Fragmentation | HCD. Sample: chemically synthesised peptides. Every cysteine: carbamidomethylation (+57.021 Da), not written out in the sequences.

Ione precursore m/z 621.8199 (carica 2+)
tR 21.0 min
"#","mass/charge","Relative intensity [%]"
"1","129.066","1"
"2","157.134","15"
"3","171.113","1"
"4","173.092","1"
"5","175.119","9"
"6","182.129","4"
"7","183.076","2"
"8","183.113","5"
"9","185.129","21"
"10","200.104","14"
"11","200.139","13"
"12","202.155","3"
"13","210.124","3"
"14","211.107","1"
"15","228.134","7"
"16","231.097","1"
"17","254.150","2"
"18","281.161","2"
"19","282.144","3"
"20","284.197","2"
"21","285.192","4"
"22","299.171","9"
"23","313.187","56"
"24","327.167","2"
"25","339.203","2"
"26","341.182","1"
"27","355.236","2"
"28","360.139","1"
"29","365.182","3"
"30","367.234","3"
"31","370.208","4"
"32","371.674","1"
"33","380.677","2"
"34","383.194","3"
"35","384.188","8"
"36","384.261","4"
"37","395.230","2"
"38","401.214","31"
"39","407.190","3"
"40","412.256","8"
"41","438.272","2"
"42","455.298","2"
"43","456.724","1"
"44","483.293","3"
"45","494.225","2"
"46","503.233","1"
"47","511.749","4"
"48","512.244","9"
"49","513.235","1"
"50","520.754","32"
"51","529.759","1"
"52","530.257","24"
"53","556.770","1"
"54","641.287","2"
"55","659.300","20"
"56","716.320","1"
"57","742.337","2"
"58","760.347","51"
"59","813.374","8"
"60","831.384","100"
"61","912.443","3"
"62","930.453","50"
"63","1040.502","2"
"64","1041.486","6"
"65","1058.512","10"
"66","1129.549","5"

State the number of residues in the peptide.
Residues: 11.

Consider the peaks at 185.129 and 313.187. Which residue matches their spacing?
The spacing of 128.058 matches glutamine (Q), whose residue mass is 128.059.

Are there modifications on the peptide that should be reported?
No modifications to list.

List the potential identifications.
LAQVATEEPER (99%)

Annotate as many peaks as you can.
| m/z | ion |
|---|---|
| 831.384 | y7 |
| 313.187 | b3 |
| 760.347 | y6 |
| 930.453 | y8 |
| 520.754 | y9-H2O 2+ |
| 401.214 | y3 |
| 530.257 | y4 |
| 185.129 | b2 |
| 659.300 | y5 |
| 157.134 | a2 |
| 200.104 | internal AQ |
| 200.139 | internal QV-CO |
| 1058.512 | y9 |
| 299.171 | internal AQV |
| 175.119 | y1 |
| 512.244 | y4-H2O |
| 813.374 | y7-H2O |
| 412.256 | b4 |
| 384.188 | y3-NH3 |
| 228.134 | internal QV |
| 1041.486 | y9-NH3 |
| 1129.549 | y10 |
| 384.261 | a4 |
| 285.192 | a3 |
| 370.208 | internal AQVA |
| 912.443 | y8-H2O |
| 407.190 | y7-H2O 2+ |
| 483.293 | b5 |
| 641.287 | y5-H2O |
| 380.677 | y6 2+ |
| 395.230 | b4-NH3 |
| 455.298 | a5 |
| 1040.502 | y9-H2O |
| 742.337 | y6-H2O |
| 529.759 | y9 2+ |
| 231.097 | internal TE |
| 171.113 | internal VA |
| 456.724 | y8-H2O 2+ |
| 173.092 | internal AT |
| 371.674 | y6-H2O 2+ |
| 556.770 | y10-NH3 2+ |
| 513.235 | y4-NH3 |
| 360.139 | internal TEE |

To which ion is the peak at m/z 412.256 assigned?
Peak at m/z 412.256, assigned b4: the first 4 residues (LAQV), charge 1+.

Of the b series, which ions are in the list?
b2, b3, b4 and b5.

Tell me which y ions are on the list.
y1, y3, y4, y5, y6, y7, y8, y9 and y10.